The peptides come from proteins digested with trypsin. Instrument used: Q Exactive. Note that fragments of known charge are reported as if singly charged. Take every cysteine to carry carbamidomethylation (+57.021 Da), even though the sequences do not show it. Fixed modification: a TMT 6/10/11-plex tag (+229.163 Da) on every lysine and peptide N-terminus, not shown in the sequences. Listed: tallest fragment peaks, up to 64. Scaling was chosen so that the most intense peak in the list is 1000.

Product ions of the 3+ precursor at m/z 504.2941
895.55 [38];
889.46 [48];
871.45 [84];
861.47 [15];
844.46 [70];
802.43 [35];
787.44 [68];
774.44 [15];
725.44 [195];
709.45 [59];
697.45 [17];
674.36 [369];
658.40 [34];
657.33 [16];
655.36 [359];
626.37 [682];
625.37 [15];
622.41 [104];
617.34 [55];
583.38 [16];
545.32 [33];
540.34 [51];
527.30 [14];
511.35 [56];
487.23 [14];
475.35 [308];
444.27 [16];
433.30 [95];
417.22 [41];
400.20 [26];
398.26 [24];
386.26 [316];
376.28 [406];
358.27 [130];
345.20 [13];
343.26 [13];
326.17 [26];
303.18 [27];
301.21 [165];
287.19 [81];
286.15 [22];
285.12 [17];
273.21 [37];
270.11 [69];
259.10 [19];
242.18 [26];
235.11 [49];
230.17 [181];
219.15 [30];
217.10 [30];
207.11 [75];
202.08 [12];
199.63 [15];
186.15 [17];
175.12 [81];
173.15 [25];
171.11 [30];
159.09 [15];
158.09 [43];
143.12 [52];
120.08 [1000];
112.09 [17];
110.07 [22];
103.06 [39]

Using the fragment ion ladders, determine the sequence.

Since the precursor at m/z 504.2941 has charge 3+, its neutral mass is 1509.860 Da.

y fragments, read from the C-terminus, starting with one water and one proton (19.018):
y1 376.28: +357.26 = K(+229.16)
y2 475.35: +99.07 = V
y3 622.41: +147.06 = F
y4 709.45: +87.04 = S
Taking the last y ion from MH+ leaves 801.42 = unidentified residues

The b series goes from the N-terminus, and its starting value is a proton (1.007):
b1 287.19: +286.18 = G with the terminal +229.16
b2 386.26: +99.07 = V
b4 540.34: +154.08 = perhaps G + P (order unknown)
b5 655.36: +115.02 = D
b6 802.43: +147.07 = F
b7 889.46: +87.03 = S
Step from the last b ion to MH+ less water: 603.40 = unidentified residues

That gives GV[154.08 Da]DFSFVK; these steps do not settle the rest.

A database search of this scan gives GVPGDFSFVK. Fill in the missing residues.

154.08 = PG (calculated 154.074)
Total: 1509.860 Da calculated, 1509.860 Da from the precursor.

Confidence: high
Ion assignments:
imm(F) 120.08
internal FS-CO 207.11
internal FS-H2O 217.10
cleaved tag 230.17
internal FS 235.11
internal PGD 270.11
b1 287.19
a2 358.27
y1 376.28
b2 386.26
y2 475.35
b4 540.34
y3 622.41
b5 655.36
y4 709.45
a6 774.44
b6 802.43
a7 861.47
b7-H2O 871.45
b7 889.46